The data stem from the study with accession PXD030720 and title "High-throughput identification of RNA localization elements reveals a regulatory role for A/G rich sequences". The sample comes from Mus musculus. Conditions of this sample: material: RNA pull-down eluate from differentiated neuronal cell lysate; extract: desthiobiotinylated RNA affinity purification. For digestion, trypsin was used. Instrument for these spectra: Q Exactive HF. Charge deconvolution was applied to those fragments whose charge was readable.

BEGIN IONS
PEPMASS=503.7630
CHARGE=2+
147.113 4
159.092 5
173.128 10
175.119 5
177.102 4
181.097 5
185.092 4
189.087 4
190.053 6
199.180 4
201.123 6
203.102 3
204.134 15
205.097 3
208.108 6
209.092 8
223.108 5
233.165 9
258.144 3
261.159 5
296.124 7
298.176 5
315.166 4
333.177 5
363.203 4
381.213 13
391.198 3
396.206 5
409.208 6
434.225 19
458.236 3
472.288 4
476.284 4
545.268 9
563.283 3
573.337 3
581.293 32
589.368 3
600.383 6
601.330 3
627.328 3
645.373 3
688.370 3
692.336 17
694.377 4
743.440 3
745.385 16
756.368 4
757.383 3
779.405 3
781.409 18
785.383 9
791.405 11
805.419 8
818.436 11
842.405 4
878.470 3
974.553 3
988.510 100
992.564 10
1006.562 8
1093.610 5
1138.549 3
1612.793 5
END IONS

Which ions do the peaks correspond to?
147.113 -> y(1) | 204.134 -> y(2) | 333.177 -> y(3) | 434.225 -> y(4) | 581.293 -> y(5) | 694.377 -> y(6) | 781.409 -> y(7) | 878.470 -> y(8) | 315.166 -> y(3)-H2O | 563.283 -> y(5)-H2O | 208.108 -> b(2)-H2O | 209.092 -> b(2)-NH3 | 296.124 -> b(3)-NH3 | 409.208 -> b(4)-NH3 | 785.383 -> b(7)-H2O | 842.405 -> b(8)-H2O | 298.176 -> internal-PSL

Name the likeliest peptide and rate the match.
QPSLFTEGK
Assignment confidence: 99%
Competing matches: n/a

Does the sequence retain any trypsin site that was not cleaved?
Missed cleavages: none.

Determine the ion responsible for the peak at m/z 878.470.
The signal at m/z 878.470 is annotated y(8): the last 8 residues (PSLFTEGK), charge 1+.

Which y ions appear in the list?
y1, y2, y3, y4, y5, y6, y7 and y8.

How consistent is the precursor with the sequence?
Referenced to the computed m/z of 503.7638, the error is -1.7 ppm.